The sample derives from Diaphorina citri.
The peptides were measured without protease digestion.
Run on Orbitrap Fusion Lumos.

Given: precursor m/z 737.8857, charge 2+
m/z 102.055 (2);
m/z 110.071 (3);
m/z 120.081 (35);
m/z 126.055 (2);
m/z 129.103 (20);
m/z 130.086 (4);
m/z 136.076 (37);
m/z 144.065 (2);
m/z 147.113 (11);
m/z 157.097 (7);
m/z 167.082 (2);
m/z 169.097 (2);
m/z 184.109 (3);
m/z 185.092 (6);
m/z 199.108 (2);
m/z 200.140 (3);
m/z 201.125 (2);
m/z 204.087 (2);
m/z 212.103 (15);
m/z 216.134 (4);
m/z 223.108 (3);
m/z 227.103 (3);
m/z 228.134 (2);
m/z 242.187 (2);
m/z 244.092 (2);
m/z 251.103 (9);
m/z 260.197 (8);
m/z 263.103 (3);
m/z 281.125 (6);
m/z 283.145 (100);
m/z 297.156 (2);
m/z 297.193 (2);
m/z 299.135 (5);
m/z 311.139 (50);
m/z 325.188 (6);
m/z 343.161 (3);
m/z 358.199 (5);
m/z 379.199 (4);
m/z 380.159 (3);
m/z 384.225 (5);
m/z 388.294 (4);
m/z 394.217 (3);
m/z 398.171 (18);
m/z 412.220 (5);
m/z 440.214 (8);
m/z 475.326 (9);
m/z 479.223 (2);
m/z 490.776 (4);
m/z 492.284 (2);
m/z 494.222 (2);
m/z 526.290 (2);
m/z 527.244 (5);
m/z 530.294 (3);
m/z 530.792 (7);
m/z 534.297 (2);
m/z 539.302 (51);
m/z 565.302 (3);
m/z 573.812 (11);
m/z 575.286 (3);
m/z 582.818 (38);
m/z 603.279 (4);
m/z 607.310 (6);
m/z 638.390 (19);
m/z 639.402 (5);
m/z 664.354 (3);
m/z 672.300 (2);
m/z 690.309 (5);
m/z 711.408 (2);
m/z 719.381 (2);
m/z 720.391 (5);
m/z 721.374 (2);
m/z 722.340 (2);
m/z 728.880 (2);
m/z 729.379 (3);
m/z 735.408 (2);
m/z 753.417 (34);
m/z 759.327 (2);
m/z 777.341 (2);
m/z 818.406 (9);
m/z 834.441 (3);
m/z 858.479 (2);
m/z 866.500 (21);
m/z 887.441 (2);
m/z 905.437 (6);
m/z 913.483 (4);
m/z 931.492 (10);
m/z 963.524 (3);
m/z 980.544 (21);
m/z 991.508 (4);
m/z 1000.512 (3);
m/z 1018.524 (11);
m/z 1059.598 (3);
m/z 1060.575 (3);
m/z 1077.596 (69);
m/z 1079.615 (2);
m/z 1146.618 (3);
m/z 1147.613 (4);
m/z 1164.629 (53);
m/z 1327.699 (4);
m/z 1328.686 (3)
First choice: FYSPNIDYSKIK, secure
Mods: none
Precursor error: +4.4 ppm
Share of listed intensity explained: 84%
Backbone bonds with an ion: 11 of 11
Neutral mass: 1473.757 Da
Residues the ladder does not order: none
Peak annotations:
a2	283.145
y9	1077.596
y10	1164.629
y9^2	539.302
b2	311.139
y10^2	582.818
imm Y	136.076
imm F	120.081
y6	753.417
y8	980.544
y7	866.500
y1-H2O	129.103
y5	638.390
b3	398.171
PN internal	212.103
y1	147.113
y10-H2O^2	573.812
y4	475.326
YS internal	251.103
PNID internal	440.214
y2	260.197
y9-NH3^2	530.792
SP-CO internal	157.097
SP internal	185.092
SPN-H2O internal	281.125
PNI internal	325.188
PNIDYS internal	690.309
SPNI internal	412.220
SPN internal	299.135
SK internal	216.134
y3	388.294
y8^2	490.776
PNIDY internal	603.279
y10-NH3	1147.613
y1-NH3	130.086
y11	1327.699
YSK internal	379.199
y8-NH3	963.524
y9-NH3	1060.575
y10-H2O	1146.618
NI-CO internal	200.140
YS-CO internal	223.108
precursor-H2O^2 M+1	729.379
PN-CO internal	184.109
b3-H2O	380.159
NID internal	343.161
y11^2	664.354
y9-H2O^2	530.294
YSKI internal	492.284
SP-H2O internal	167.082
NI internal	228.134
precursor-H2O^2	728.880
y6-H2O	735.408
y2-H2O	242.187